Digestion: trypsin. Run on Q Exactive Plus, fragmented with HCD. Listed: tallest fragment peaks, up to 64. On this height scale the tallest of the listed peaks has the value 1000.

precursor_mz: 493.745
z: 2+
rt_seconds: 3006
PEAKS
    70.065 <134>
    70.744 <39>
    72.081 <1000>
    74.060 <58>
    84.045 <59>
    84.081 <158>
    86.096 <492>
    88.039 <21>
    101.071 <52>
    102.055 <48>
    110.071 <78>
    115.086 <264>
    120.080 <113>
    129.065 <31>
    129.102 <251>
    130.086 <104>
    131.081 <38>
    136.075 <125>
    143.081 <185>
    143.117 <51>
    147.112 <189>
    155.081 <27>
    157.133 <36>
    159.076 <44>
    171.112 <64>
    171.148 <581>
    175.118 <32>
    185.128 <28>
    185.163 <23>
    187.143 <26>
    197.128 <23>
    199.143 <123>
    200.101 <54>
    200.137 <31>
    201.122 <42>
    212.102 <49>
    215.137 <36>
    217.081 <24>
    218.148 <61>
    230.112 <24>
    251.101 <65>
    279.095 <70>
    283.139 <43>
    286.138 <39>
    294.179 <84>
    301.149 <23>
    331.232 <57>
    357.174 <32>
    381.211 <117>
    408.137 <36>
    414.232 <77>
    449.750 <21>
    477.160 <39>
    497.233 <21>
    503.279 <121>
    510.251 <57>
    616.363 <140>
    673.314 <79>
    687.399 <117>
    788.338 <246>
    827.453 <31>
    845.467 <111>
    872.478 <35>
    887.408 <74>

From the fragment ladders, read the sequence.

A neutral mass of 985.475 Da follows from the precursor at m/z 493.745 with charge 2+.

Series: y; read from: C-terminus; start: water plus a proton (19.018):
y1 147.112: +128.094 = K
y2 294.179: +147.067 = F
y3 381.211: +87.032 = S
y4 510.251: +129.040 = E
y5 673.314: +163.063 = Y
y6 788.338: +115.024 = D
y7 887.408: +99.070 = V
Last y ion to whole peptide (MH+): 99.07 = V

We match the spectrum to VVDYESFK, calculated mass 985.476 Da.

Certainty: almost certain
Annotation:
m/z 147.112: y1
m/z 294.179: y2
m/z 381.211: y3
m/z 510.251: y4
m/z 673.314: y5
m/z 788.338: y6
m/z 887.408: y7
m/z 199.143: b2
m/z 129.102: y1-H2O
m/z 130.086: y1-NH3
m/z 171.148: a2
m/z 217.081: ES internal
m/z 251.101: DY-CO internal
m/z 279.095: DY internal
m/z 408.137: DYE internal
m/z 72.081: Imm-V
m/z 84.045: Imm-E-H2O
m/z 84.081: Imm-K-NH3
m/z 88.039: Imm-D
m/z 102.055: Imm-E
m/z 120.080: Imm-F
m/z 136.075: Imm-Y